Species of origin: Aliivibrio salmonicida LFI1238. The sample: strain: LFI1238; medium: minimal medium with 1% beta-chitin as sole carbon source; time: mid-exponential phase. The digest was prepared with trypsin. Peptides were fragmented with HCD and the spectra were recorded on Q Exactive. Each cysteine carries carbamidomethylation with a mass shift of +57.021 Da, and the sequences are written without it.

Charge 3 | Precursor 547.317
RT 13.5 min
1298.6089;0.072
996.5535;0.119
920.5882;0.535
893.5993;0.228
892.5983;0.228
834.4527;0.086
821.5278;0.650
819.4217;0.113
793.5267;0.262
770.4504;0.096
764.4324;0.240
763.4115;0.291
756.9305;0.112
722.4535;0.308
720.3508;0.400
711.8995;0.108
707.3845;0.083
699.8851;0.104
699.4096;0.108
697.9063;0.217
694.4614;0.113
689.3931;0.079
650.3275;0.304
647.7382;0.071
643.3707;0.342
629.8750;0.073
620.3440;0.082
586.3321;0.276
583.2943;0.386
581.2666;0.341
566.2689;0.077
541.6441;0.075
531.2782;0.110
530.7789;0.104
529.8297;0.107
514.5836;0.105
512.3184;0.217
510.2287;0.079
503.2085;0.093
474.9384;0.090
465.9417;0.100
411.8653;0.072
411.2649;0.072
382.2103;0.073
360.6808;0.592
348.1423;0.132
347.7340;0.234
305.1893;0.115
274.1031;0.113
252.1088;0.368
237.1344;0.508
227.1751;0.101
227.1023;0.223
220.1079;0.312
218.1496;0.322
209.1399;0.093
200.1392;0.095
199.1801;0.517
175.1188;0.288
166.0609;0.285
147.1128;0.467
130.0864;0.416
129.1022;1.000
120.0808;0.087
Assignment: LIERPIVVHNNHAK [secure]
Modifications: none
Molecular formula: C73H122N24O19
Calculated mass: 1638.9318 Da
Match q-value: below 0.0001
Protein match: Arsenate reductase (VSAL_I2385, B6EJT8)
Protein's organism: Aliivibrio salmonicida
Order not fixed by the main ion series: E3-R4
Fragment ions:
mz,ion
147.1128,y1
218.1496,y2
583.2943,y5
720.3508,y6
360.6808,y6²⁺
819.4217,y7
707.3845,y12²⁺
227.1751,b2
512.3184,b4
305.1893,b5²⁺
722.4535,b6
821.5278,b7
411.2649,b7²⁺
920.5882,b8
643.3707,b11²⁺
711.8995,b12²⁺
129.1022,y1-H2O
130.0864,y1-NH3
200.1392,y2-H2O
566.2689,y5-NH3
199.1801,a2
694.4614,a6
793.5267,a7
892.5983,a8
541.6441,precursor-NH3³⁺
252.1088,internal-HN
503.2085,internal-HNNH
893.5993,a8+i
Looks chimeric with: VHSDAAPEAIEAM(+15.99)KR, 3+, precursor 547.61. Ions: y1 175.1188, b2 237.1344, b5 510.2287, b6 581.2666, y5 650.3275, y6 763.4115, y7 834.4527